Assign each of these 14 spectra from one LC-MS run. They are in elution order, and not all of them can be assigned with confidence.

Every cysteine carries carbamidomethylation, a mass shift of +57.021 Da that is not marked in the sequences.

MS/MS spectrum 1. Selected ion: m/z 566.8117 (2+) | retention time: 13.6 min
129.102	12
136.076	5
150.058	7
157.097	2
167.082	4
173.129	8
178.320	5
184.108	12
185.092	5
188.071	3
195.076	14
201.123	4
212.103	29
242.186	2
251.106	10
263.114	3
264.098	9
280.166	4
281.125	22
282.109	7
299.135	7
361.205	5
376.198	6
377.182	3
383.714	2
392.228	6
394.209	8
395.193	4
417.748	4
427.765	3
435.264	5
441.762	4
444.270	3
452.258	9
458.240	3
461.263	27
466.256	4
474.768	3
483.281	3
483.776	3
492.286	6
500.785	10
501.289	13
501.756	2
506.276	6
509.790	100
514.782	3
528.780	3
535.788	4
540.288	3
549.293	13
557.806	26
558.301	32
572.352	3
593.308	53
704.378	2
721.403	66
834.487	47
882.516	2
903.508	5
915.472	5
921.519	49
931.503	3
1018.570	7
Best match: NPSLKSRVTM (firm, 99%)
PTMs: none; Formula: C47H85N15O15S; Monoisotopic mass: 1131.6070 Da; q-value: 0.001; Species: Homo sapiens; Measured neutral mass: 1131.609 Da
Matched peaks:
- y1, 150.058
- internal PS-CO, 157.097
- internal PS-H2O, 167.082
- internal SL-CO, 173.129
- a2, 184.108
- internal PS, 185.092
- b2-NH3, 195.076
- internal SL, 201.123
- b2, 212.103
- internal LK, 242.186
- y2, 251.106
- b3-H2O, 281.125
- b3-NH3, 282.109
- b3, 299.135
- y6 2+, 361.205
- b7-NH3 2+, 383.714
- b7 2+, 392.228
- b4-H2O, 394.209
- b4-NH3, 395.193
- y7 2+, 417.748
- b8 2+, 441.762
- y8-H2O 2+, 452.258
- y8 2+, 461.263
- b9-H2O 2+, 483.281
- b9-NH3 2+, 483.776
- b9 2+, 492.286
- y9-H2O 2+, 500.785
- y9-H2O 2+ isotope, 501.289
- y4, 506.276
- y9 2+, 509.790
- precursor-H2O 2+, 557.806
- precursor-NH3 2+, 558.301
- y5, 593.308
- y6-NH3, 704.378
- y6, 721.403
- y7, 834.487
- b8, 882.516
- y8-H2O, 903.508
- y8, 921.519
- y9, 1018.570

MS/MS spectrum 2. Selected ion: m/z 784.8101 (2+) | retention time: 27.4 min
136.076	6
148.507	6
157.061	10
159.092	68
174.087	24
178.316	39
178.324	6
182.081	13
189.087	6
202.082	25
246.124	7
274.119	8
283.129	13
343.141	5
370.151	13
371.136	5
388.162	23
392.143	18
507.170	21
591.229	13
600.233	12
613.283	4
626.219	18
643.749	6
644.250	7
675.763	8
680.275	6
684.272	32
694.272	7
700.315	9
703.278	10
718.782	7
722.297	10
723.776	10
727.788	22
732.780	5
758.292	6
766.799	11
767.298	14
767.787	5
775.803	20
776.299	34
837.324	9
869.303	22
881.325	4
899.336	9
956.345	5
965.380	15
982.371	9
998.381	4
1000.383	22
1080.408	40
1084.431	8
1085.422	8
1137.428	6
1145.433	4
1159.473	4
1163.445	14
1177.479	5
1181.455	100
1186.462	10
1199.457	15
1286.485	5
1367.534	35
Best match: NSWTDQDSKDSTY, carrying a sodium ion in place of a proton (+21.982 Da) at an undetermined site (good, 90%)
Measured neutral mass: 1567.606 Da
Matched peaks:
- imm Y, 136.076
- imm W, 159.092
- a2, 174.087
- y1, 182.081
- internal ST, 189.087
- b2, 202.082
- internal SW-CO, 246.124
- internal SW, 274.119
- y2, 283.129
- b3-H2O, 370.151
- b3-NH3, 371.136
- b3, 388.162
- y10 2+, 591.229
- b10 2+, 600.233
- y5, 613.283
- b5, 626.219
- b11 2+, 643.749
- b11 2+ isotope, 644.250
- y11-NH3 2+, 675.763
- y11 2+, 684.272
- b12 2+, 694.272
- y6, 700.315
- y12-H2O 2+, 718.782
- y12 2+, 727.788
- precursor-H2O 2+, 775.803
- precursor-NH3 2+, 776.299
- b7, 869.303
- b8, 956.345
- y9, 1080.408
- b9, 1084.431
- y10-H2O, 1163.445
- y10, 1181.455
- b10, 1199.457
- b11, 1286.485
- y11, 1367.534

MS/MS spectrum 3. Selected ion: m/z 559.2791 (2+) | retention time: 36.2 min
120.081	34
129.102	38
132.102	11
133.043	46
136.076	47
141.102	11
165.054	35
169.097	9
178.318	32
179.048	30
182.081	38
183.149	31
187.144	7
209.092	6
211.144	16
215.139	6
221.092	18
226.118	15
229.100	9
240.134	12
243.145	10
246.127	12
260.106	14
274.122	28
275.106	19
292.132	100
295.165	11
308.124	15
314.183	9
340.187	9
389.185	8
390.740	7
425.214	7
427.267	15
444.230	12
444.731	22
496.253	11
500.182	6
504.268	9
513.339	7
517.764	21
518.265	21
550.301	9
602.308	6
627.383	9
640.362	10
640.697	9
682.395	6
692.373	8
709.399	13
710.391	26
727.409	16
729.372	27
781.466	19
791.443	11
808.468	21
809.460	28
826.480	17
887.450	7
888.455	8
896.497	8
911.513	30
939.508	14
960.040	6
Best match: VNERVMPIC (speculative, 25%) / another sequence or form (fair, 75%)
Measured neutral mass: 1116.544 Da
Matched peaks:
- imm C(cam), 133.043
- y1, 179.048
- y2-H2O, 274.122
- y2, 292.132
- y3, 389.185
- b6, 729.372
- a8, 911.513
- b8, 939.508

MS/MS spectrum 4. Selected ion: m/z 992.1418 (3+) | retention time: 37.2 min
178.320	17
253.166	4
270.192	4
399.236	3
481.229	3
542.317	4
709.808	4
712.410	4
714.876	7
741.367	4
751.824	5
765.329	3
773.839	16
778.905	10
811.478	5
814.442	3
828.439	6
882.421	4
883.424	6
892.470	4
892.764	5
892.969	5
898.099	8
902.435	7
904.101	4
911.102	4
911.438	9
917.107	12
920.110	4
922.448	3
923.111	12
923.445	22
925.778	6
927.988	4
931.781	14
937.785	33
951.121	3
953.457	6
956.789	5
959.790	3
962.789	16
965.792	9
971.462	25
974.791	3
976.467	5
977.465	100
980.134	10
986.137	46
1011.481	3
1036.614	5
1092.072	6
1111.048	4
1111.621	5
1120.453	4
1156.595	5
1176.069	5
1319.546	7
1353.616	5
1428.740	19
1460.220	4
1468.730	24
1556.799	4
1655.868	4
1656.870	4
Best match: LREGKQVGSGVTTDQVQAEAKESGPTTY plus a calcium ion in place of two protons (+37.947 Da), site not determined (good, 90%)
Measured neutral mass: 2973.404 Da
Matched peaks:
- b2-NH3, 253.166
- b2, 270.192
- b3, 399.236
- y4, 481.229
- y13 2+, 709.808
- b6, 712.410
- b14 2+, 714.876
- y14-NH3 2+, 765.329
- y14 2+, 773.839
- b15 2+, 778.905
- b7, 811.478
- b16 2+, 828.439
- y8, 882.421
- b17 2+, 892.470
- b17 2+ isotope, 892.969
- b18 2+, 927.988
- y9, 953.457
- precursor-H2O 3+, 986.137
- b19 2+, 1011.481
- b21 2+, 1111.048
- b11, 1111.621
- y10, 1120.453
- y12, 1319.546
- b14, 1428.740
- b15, 1556.799
- b16, 1655.868
- b16 isotope, 1656.870

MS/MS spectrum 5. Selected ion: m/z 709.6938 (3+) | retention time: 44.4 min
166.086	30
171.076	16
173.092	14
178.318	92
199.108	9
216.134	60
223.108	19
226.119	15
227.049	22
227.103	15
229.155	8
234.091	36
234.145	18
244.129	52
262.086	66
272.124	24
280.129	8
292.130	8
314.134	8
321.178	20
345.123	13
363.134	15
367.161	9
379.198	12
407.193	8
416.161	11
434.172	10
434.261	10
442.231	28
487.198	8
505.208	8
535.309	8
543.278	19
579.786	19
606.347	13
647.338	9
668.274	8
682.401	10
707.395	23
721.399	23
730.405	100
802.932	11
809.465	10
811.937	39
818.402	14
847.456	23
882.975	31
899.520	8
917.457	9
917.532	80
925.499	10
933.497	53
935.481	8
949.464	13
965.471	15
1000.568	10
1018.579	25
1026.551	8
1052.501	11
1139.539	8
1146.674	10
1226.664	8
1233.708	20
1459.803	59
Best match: TCTAAYPESKTPLTATLSKS (firm, 99%)
PTMs: only the fixed ones; Formula: C91H151N23O33S; Monoisotopic mass: 2126.0565 Da; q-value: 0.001; Species: Homo sapiens; Measured neutral mass: 2126.060 Da
Matched peaks:
- internal TA, 173.092
- internal TP, 199.108
- y2-H2O, 216.134
- internal TAA-H2O, 226.119
- internal PE, 227.103
- a2, 234.091
- y2, 234.145
- internal TAA, 244.129
- b2, 262.086
- internal PES, 314.134
- y3, 321.178
- b3-H2O, 345.123
- b3, 363.134
- internal TAAY, 407.193
- b4-H2O, 416.161
- b4, 434.172
- y4, 434.261
- internal PESK, 442.231
- b5-H2O, 487.198
- b5, 505.208
- y5, 535.309
- internal PESKT, 543.278
- y6, 606.347
- b6, 668.274
- y7, 707.395
- y14-H2O 2+, 721.399
- y14 2+, 730.405
- y15-H2O 2+, 802.932
- y15 2+, 811.937
- y16 2+, 847.456
- y17 2+, 882.975
- y9-H2O, 899.520
- y9, 917.532
- y18 2+, 933.497
- y10-H2O, 1000.568
- y10, 1018.579
- y11, 1146.674
- y12, 1233.708
- y14, 1459.803

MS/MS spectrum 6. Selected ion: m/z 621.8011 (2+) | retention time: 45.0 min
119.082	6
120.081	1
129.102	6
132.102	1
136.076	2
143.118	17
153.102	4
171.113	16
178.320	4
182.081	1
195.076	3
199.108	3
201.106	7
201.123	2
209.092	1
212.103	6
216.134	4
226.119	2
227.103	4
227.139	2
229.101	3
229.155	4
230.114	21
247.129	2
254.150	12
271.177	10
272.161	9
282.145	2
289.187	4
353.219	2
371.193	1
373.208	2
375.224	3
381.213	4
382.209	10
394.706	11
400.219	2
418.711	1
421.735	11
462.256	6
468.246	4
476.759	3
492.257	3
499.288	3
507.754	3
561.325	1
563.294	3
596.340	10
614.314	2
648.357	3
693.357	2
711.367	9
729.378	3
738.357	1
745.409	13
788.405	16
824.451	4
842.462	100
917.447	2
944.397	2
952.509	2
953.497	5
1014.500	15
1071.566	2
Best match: PMPEPQAPGRY (firm, 99%)
PTMs: none; Formula: C55H83N15O16S; Monoisotopic mass: 1241.5863 Da; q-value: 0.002; Measured neutral mass: 1241.588 Da
Matched peaks:
- imm Y, 136.076
- y1, 182.081
- a2, 201.106
- b2, 229.101
- y7 2+, 394.706
- y4, 492.257
- y9 2+, 507.754
- y5, 563.294
- y7, 788.405
- y8, 917.447
- y9, 1014.500

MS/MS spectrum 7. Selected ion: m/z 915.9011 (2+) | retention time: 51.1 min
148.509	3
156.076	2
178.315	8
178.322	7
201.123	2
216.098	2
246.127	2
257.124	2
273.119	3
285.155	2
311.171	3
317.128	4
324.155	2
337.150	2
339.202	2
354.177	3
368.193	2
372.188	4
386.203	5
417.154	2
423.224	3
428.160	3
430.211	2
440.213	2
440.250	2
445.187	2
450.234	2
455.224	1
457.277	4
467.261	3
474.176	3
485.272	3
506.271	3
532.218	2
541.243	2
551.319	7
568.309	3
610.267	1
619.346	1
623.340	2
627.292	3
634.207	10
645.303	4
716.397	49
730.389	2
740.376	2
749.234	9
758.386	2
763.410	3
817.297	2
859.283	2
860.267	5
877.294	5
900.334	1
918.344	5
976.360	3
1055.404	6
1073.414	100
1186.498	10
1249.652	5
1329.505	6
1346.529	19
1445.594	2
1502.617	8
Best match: LSQGVCIPVQDCGCTH (firm, 99%)
PTMs: only the fixed ones; Formula: C73H119N23O26S3; Monoisotopic mass: 1829.7859 Da; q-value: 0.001; Species: Homo sapiens; Measured neutral mass: 1829.788 Da
Matched peaks:
- y1, 156.076
- b2, 201.123
- internal SQ, 216.098
- y2, 257.124
- internal SQG, 273.119
- internal QGV, 285.155
- b3-H2O, 311.171
- internal GVC, 317.128
- b4-H2O, 368.193
- internal SQGV, 372.188
- b4, 386.203
- y3, 417.154
- internal GVCI, 430.211
- internal PVQD, 440.213
- internal QGVC, 445.187
- a5, 457.277
- b5-H2O, 467.261
- y4, 474.176
- b5, 485.272
- b6-H2O, 627.292
- y5, 634.207
- b6, 645.303
- a7, 730.389
- b7-H2O, 740.376
- y6, 749.234
- b7, 758.386
- y7-H2O, 859.283
- y7-NH3, 860.267
- y7, 877.294
- y8, 976.360
- y9-H2O, 1055.404
- y9, 1073.414
- y10, 1186.498
- y11-NH3, 1329.505
- y11, 1346.529
- y12, 1445.594
- y13, 1502.617

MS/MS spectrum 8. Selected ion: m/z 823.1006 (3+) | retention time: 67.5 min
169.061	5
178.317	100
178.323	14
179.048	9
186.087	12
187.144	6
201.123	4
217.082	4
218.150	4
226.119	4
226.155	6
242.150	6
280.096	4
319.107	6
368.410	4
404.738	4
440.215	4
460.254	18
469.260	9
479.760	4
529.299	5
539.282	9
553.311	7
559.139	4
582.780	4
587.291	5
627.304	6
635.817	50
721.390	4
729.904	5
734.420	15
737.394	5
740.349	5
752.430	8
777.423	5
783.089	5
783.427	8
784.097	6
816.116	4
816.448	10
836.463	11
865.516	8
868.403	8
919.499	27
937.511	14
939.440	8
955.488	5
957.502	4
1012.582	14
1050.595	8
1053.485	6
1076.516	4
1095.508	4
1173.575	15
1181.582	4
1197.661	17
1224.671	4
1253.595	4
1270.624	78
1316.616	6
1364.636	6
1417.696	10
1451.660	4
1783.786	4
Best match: GQPKAAPSVTLFPPSSEELQANKA (fair, 80%) / QPKANPTVTLFPPSSEELQANKA (speculative, 5%)
Measured neutral mass: 2466.280 Da
Matched peaks (best match):
- b2-NH3, 169.061
- b2, 186.087
- y2-NH3, 201.123
- internal SE, 217.082
- y2, 218.150
- internal QP, 226.119
- internal PK, 226.155
- internal LQ, 242.150
- b10-H2O 2+, 460.254
- b10 2+, 469.260
- b6, 553.311
- y11 2+, 587.291
- y12-NH3 2+, 627.304
- y12 2+, 635.817
- b8, 737.394
- b16 2+, 783.427
- b9, 836.463
- b10-H2O, 919.499
- b10, 937.511
- b11, 1050.595
- y10, 1076.516
- y11, 1173.575
- b12, 1197.661
- y12-NH3, 1253.595
- y12, 1270.624
- y13, 1417.696

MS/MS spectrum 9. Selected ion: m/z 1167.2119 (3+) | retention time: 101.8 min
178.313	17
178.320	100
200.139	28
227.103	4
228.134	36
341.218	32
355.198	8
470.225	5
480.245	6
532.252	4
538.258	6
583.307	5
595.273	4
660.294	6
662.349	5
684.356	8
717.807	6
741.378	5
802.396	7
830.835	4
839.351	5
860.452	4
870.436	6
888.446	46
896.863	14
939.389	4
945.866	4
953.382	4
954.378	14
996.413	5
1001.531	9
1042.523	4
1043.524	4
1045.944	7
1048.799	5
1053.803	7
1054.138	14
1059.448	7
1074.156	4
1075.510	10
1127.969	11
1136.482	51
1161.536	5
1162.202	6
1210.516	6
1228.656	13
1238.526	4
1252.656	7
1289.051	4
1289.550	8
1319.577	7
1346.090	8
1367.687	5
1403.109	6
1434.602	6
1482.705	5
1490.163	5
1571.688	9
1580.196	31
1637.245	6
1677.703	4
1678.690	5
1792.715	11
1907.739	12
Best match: NLLPEKDLTGFPGPLNDQDN[+0.9840]EDCINRHNVY isolated at M+1 (good, 90%)
PTMs: deamidation on N20; Formula: C150H228N42O53S; Monoisotopic mass: 3497.6158 Da; Species: Homo sapiens; Measured neutral mass: 3498.614 Da (M+1 peak)
Matched peaks:
- a2, 200.139
- b2, 228.134
- b3, 341.218
- internal PEK, 355.198
- internal PEKD, 470.225
- y4, 532.252
- y8 2+, 538.258
- internal PEKDL, 583.307
- y10 2+, 660.294
- internal PEKDLT, 684.356
- y11 2+, 717.807
- y6, 802.396
- y13-NH3 2+, 830.835
- y13 2+, 839.351
- y14 2+, 896.863
- y8, 1075.510
- b11, 1228.656
- y10, 1319.577
- y11, 1434.602
- y13, 1677.703
- y14, 1792.715

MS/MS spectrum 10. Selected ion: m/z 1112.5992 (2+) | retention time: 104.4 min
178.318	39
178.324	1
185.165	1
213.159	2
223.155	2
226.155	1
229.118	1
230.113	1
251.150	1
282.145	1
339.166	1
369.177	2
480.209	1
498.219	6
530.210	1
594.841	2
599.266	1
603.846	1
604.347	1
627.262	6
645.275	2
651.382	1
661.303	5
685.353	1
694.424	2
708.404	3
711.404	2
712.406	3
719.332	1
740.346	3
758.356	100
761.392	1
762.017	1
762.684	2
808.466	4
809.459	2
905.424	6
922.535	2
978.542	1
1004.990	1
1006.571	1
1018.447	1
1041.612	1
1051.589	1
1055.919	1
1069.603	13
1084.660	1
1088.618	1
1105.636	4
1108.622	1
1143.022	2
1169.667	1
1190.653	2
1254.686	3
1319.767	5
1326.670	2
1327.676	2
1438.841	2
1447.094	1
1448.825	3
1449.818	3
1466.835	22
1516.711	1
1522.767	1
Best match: VLGQPKANPTVTLFPPSSEEL (good, 90%)
PTMs: none; Formula: C101H162N24O32; Monoisotopic mass: 2223.1787 Da; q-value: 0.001; Measured neutral mass: 2223.184 Da
Matched peaks:
- a2, 185.165
- b2, 213.159
- internal PK, 226.155
- internal PPS, 282.145
- internal PPSS, 369.177
- internal PPSSE, 498.219
- internal PSSEE, 530.210
- b12-H2O 2+, 594.841
- b12 2+, 603.846
- b12 2+ isotope, 604.347
- internal PPSSEE, 627.262
- b13-H2O 2+, 651.382
- y6, 661.303
- b7, 694.424
- y7-H2O, 740.346
- y7, 758.356
- b8, 808.466
- y8, 905.424
- b10, 1006.571
- b11-NH3, 1088.618
- b11, 1105.636
- b13, 1319.767
- a14, 1438.841
- b14-H2O, 1448.825
- b14-NH3, 1449.818
- b14, 1466.835

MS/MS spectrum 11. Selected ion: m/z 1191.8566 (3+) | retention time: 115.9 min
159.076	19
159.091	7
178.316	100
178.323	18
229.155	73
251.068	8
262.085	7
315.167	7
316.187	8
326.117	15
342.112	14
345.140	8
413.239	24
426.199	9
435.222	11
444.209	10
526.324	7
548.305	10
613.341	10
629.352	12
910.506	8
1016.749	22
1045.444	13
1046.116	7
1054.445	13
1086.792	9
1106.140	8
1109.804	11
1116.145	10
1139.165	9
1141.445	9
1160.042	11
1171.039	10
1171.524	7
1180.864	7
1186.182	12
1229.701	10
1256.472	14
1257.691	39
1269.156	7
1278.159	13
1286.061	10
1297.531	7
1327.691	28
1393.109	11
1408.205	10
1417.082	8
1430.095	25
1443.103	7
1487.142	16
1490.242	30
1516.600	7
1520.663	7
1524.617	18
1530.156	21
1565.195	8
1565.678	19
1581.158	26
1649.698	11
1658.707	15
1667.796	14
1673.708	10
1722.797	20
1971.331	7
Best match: SAVGEASICEDDWNSGERFTCTVTHTDLPSPL with a sodium ion in place of a proton (+21.982 Da); the site is not settled (tentative, 40%) / another sequence or form (tentative, 60%)
Measured neutral mass: 3572.548 Da
Matched peaks:
- b2, 159.076
- imm W, 159.091
- y2, 229.155
- b4, 315.167
- y3, 316.187
- internal GEAS, 345.140
- y4, 413.239
- b5-H2O, 426.199
- b5, 444.209
- y5, 526.324
- y29 3+, 1106.140
- y30 3+, 1139.165
- b11, 1141.445
- precursor-NH3 3+, 1186.182
- b12, 1256.472
- b23 2+, 1297.531
- y24 2+, 1430.095
- b27 2+, 1524.617
- y26 2+, 1530.156
- y27 2+, 1565.678
- b28 2+, 1581.158
- y29-H2O 2+, 1649.698
- y29 2+, 1658.707

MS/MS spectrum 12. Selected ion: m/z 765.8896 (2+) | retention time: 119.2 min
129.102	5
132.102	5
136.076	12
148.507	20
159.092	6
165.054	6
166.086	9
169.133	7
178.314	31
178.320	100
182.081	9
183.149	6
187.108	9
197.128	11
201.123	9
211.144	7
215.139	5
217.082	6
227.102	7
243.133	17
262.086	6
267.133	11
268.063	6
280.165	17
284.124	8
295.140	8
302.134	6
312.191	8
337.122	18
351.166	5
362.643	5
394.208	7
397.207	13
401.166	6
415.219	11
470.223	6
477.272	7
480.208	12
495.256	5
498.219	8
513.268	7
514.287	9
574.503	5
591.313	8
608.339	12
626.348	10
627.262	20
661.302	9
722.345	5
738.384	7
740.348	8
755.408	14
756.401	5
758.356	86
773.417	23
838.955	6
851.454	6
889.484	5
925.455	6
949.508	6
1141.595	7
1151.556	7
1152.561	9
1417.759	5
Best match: NPTVTLFPPSSEEL (good, 90%)
PTMs: none; Formula: C69H107N15O24; Monoisotopic mass: 1529.7613 Da; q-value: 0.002; Measured neutral mass: 1529.765 Da
Matched peaks:
- y1, 132.102
- y2-H2O, 243.133
- b3-H2O, 295.140
- b4-H2O, 394.208
- internal PSSE, 401.166
- b5-H2O, 495.256
- internal PPSSE, 498.219
- b5, 513.268
- b6-H2O, 608.339
- b6, 626.348
- internal PPSSEE, 627.262
- y6, 661.302
- y7-H2O, 740.348
- b7-H2O, 755.408
- y7, 758.356
- b7, 773.417
- b9-H2O, 949.508
- b11, 1141.595

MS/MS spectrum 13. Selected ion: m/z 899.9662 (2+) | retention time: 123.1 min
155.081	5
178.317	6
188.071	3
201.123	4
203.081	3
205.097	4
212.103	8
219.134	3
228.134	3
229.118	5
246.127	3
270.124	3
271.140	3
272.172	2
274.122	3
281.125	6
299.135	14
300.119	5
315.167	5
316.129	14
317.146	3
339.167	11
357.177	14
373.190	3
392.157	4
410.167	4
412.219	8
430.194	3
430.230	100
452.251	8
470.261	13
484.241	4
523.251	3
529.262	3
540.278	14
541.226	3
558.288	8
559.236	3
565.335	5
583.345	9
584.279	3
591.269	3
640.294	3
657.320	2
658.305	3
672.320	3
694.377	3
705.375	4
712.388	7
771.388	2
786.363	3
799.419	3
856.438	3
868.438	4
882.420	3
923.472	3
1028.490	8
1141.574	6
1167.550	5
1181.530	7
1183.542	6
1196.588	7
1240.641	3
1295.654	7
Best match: no confident match
Measured neutral mass: 1797.918 Da

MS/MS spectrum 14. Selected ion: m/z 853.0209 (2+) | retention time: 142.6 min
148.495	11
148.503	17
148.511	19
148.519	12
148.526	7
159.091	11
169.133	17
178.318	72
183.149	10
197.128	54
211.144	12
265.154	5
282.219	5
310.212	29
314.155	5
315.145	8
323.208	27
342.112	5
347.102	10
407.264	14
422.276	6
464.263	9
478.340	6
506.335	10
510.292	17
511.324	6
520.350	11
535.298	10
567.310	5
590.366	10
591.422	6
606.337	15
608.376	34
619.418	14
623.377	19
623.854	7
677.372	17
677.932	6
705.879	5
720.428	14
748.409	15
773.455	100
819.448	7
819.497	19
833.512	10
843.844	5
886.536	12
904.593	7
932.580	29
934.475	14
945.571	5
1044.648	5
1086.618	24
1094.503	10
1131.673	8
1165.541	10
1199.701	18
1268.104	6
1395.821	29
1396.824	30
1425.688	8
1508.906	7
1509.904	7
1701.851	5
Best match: VPLPVIAELPPKVSVF (firm, 99%)
PTMs: none; Formula: C84H137N17O20; Monoisotopic mass: 1704.0226 Da; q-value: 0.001; Measured neutral mass: 1704.027 Da
Matched peaks:
- a2, 169.133
- internal PL-CO, 183.149
- b2, 197.128
- internal PL, 211.144
- y2, 265.154
- a3, 282.219
- b3, 310.212
- internal PPK, 323.208
- b4, 407.264
- internal PPKV, 422.276
- a5, 478.340
- b5, 506.335
- internal PVIAE, 510.292
- internal PKVSV, 511.324
- internal PLPVI, 520.350
- y10-NH3 2+, 535.298
- a6, 591.422
- internal PPKVSV, 608.376
- b6, 619.418
- internal PVIAEL, 623.377
- y7, 773.455
- b8, 819.497
- y8, 886.536
- b9, 932.580
- y10, 1086.618
- y11, 1199.701
- y13, 1395.821
- y13 isotope, 1396.824
- y14, 1508.906
- y14 isotope, 1509.904

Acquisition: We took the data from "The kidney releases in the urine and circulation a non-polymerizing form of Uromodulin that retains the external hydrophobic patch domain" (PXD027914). Species of origin: Homo sapiens. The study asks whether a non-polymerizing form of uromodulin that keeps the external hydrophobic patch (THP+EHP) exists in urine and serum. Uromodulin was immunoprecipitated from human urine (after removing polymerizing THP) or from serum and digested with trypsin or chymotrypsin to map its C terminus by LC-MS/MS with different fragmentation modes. Sample details: method: Orbitrap Fusion Lumos, chymotrypsin digest, EThcD. The enzyme used for digestion was chymotrypsin. The fragmentation method was HCD.